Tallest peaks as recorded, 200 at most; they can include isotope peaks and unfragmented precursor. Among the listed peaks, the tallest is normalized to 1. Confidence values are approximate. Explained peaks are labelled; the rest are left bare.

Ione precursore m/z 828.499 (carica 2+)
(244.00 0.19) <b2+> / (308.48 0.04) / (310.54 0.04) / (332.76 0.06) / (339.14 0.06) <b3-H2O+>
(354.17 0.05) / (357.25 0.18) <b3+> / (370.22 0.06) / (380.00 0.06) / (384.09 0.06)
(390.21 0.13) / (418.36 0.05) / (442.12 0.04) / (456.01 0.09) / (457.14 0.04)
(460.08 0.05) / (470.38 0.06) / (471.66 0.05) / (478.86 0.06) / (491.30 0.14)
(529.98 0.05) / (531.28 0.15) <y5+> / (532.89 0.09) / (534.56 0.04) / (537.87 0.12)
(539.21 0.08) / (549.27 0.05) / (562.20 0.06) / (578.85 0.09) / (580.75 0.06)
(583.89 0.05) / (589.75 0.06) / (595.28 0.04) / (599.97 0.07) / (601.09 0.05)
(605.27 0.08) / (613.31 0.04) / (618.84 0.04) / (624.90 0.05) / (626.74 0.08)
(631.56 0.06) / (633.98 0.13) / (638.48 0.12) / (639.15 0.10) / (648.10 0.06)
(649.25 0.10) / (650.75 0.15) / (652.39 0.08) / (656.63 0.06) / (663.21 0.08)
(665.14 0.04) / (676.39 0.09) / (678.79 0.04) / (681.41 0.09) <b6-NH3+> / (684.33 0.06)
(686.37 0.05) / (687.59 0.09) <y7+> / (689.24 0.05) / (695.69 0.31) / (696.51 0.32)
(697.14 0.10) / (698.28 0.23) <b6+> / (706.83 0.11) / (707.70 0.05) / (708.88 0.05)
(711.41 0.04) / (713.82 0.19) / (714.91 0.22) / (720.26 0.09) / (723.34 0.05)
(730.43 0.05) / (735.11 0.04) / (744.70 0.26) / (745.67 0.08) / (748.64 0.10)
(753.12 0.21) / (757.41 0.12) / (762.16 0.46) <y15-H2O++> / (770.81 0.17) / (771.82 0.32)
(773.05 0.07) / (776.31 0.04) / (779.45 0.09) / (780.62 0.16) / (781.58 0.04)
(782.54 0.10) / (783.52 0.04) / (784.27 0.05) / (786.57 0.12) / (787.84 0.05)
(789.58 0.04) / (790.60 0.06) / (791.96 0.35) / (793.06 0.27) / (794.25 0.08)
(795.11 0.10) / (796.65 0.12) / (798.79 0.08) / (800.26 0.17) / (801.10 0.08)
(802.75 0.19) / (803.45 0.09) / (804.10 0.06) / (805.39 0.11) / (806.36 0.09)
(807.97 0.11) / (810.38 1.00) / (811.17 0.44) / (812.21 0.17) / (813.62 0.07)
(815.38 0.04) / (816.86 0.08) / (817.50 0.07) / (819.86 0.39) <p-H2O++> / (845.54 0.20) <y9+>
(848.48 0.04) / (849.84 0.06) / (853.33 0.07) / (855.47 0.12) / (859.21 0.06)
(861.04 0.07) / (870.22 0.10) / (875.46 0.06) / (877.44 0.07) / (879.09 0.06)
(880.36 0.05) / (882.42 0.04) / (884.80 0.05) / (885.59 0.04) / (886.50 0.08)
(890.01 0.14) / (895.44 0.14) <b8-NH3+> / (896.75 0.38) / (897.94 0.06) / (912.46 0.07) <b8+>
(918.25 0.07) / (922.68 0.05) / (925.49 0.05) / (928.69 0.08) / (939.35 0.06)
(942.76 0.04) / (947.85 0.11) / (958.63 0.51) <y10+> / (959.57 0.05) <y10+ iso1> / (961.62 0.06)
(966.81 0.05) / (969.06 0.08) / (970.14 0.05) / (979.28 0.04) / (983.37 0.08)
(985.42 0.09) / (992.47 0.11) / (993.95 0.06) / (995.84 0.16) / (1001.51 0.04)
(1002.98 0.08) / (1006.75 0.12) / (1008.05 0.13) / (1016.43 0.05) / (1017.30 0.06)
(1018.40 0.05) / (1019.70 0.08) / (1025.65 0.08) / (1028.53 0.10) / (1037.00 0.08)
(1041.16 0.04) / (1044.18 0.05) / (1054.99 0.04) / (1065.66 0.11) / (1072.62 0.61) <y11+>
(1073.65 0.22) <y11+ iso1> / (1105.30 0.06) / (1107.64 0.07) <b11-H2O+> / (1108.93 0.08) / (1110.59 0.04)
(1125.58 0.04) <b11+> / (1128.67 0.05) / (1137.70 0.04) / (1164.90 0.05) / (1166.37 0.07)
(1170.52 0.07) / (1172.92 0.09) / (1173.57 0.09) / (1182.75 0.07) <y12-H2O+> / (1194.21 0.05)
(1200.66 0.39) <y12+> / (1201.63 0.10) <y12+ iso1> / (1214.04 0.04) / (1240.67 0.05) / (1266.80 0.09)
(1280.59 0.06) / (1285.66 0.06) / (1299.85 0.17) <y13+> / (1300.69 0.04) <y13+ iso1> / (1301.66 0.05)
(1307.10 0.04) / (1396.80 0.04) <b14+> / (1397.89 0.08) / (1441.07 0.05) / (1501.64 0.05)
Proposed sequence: DQIVKNLTGGVASLIK
Conf.: near certain
Modifications: none; Chemical formula: C73H130N20O23; Theoretical neutral mass: 1654.9618 Da; Explained intensity: 22%; Cleavages seen: 10 of 15; Measured neutral mass: 1654.983 Da; Stretches of unproven order: D1-Q2, G10-V11, A12-L14, I15-K16

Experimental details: Experimental condition: organism: Azotobacter chroococcum; strain: NCIMB 8003; material: cells. The proteins were cleaved with trypsin. The peptide ions were fragmented by CID; the mass spectrometer was Orbitrap Fusion. Fragment m/z values are accurate only to about 0.5.